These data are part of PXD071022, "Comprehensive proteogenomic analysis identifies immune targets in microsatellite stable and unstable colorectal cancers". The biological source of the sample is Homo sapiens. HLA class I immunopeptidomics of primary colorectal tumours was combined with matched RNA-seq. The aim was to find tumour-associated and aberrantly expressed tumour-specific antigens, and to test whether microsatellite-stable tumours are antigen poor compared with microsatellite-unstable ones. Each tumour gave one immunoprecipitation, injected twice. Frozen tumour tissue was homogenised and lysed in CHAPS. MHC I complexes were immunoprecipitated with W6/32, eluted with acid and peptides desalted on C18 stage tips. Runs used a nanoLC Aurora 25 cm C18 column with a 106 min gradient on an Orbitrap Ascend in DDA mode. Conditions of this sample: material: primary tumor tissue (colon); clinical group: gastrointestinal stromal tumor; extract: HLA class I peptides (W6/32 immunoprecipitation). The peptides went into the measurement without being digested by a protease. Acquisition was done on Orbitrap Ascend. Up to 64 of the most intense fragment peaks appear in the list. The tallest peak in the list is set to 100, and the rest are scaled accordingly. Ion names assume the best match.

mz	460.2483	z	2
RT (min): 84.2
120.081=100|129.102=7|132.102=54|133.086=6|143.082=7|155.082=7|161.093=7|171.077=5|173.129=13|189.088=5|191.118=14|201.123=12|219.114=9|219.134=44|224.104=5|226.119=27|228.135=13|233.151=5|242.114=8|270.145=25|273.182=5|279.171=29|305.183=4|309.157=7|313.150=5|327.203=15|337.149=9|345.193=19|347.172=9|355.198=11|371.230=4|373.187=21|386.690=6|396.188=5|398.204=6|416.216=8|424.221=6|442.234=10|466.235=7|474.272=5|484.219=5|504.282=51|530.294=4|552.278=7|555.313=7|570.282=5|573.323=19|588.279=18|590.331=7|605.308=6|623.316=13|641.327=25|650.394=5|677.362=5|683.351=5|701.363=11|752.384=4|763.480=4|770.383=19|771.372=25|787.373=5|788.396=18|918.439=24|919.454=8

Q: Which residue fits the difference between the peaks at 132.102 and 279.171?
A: Gap 147.069: phenylalanine (F), residue mass 147.068.

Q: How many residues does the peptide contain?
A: Peptide length = 9 residues.

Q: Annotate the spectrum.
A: F immonium (120.081), y1 (132.102), PG internal (155.082), a2 (161.093), b2-H2O (171.077), TV-CO internal (173.129), b2 (189.088), AF-CO internal (191.118), TV internal (201.123), AF internal (219.114), QP internal (226.119), VQ internal (228.135), b3-H2O (270.145), y2 (279.171), PGAF internal (373.187), b4-H2O (398.204), b4 (416.216), y5 (504.282), b6-H2O (552.278), b7-H2O (623.316), b7 (641.327), b8-H2O (770.383), b8-NH3 (771.372), b8 (788.396)

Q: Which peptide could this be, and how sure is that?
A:
* STVQPGAFL, 99%

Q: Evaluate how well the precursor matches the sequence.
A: +1.0 ppm, based on a calculated m/z of 460.2478.

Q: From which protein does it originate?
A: Adhesion G protein-coupled receptor A2 (ADGRA2, Q96PE1), residues 121 to 129.